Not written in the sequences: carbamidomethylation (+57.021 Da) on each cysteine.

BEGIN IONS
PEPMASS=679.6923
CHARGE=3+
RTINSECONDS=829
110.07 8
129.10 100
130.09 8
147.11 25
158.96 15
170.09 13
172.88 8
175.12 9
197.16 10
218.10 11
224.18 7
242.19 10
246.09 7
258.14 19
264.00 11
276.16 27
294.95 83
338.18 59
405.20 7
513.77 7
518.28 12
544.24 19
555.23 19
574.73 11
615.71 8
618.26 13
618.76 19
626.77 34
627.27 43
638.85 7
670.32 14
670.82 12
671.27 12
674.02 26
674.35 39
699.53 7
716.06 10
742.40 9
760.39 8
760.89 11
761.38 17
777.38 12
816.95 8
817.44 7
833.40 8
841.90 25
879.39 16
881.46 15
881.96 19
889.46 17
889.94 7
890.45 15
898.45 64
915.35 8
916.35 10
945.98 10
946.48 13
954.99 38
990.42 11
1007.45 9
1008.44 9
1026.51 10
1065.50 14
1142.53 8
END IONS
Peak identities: {"110.07": "Imm-H", "129.10": "y1-H2O", "130.09": "y1-NH3", "147.11": "y1", "224.18": "b2-H2O", "242.19": "b2", "258.14": "y2-H2O", "276.16": "y2", "405.20": "y3", "513.77": "y8++", "518.28": "y4", "638.85": "b11++", "674.02": "p-NH3+++", "674.35": "p-NH3+++ M+1", "760.39": "b13++", "760.89": "b13++ M+1", "761.38": "y6", "777.38": "y13++", "833.40": "y14-NH3++", "841.90": "y14++", "881.46": "b15++", "881.96": "b15++ M+1", "889.46": "y7", "889.94": "y15-NH3++", "898.45": "y15++", "945.98": "b16++", "946.48": "y16-NH3++", "954.99": "y16++", "1026.51": "y8"}
Shortlist:
- KLLEEQAAQHKQDIEEK 0.99
Mods: none
Formula: C87H145N25O31
Calculated monoisotopic mass: 2036.0538 Da
Precursor error: +0.6 ppm
Explained intensity: 50%
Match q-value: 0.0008
Observed mass: 2036.055 Da
Stretches of unproven order: E5-Q9, Q12-D13

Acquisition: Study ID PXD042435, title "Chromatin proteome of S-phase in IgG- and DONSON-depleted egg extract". Sampled organism(s): Xenopus laevis. Experimental condition: material: egg extract replicating chromatin; fraction: band 02. Digestion protease: trypsin. Mass spectrometer: Orbitrap Fusion Lumos.